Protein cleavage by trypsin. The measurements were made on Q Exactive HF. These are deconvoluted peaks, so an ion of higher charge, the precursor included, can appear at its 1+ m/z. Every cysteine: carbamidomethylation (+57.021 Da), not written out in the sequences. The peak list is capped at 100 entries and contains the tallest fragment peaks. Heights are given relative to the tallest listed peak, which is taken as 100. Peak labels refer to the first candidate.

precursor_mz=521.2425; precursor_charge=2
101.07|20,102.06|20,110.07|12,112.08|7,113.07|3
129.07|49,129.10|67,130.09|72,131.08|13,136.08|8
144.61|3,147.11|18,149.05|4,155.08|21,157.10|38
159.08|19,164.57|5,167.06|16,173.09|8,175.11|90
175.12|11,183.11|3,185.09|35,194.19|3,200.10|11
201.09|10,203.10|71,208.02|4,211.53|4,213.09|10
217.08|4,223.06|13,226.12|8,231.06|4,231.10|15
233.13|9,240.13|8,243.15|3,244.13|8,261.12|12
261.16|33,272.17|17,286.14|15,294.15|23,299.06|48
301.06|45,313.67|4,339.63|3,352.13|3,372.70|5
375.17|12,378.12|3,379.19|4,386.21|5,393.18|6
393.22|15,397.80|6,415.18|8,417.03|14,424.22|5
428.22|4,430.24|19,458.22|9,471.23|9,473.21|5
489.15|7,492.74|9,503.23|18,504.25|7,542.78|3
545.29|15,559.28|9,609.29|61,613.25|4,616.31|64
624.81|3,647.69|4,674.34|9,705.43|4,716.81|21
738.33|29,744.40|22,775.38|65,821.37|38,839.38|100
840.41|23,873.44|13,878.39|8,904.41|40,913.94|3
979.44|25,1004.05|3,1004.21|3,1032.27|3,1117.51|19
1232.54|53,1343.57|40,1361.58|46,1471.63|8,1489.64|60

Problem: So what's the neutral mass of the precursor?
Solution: (m/z − 1.00728) × 2 = 1040.470 Da.

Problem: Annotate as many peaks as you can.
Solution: [(147.11, "y_1"), (294.15, "y_2"), (393.22, "y_3"), (609.29, "y_5"), (738.33, "y_6"), (839.38, "y_7"), (203.10, "b_2"), (129.10, "y_1-H2O"), (130.09, "y_1-NH3"), (504.25, "y_4-H2O"), (545.29, "y_5-CH4SO"), (674.34, "y_6-CH4SO"), (775.38, "y_7-CH4SO"), (821.37, "y_7-H2O"), (185.09, "b_2-H2O"), (286.14, "b_3-H2O"), (415.18, "b_4-H2O"), (175.11, "a_2"), (102.06, "imm(E)")]

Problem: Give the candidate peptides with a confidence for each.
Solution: {"TTTESEVM[Oxidation]K": 0.99}

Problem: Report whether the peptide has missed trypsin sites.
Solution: None were missed.

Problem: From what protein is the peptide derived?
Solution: C-1-tetrahydrofolate synthase, cytoplasmic (MTHFD1, P11586), residues 75 to 83.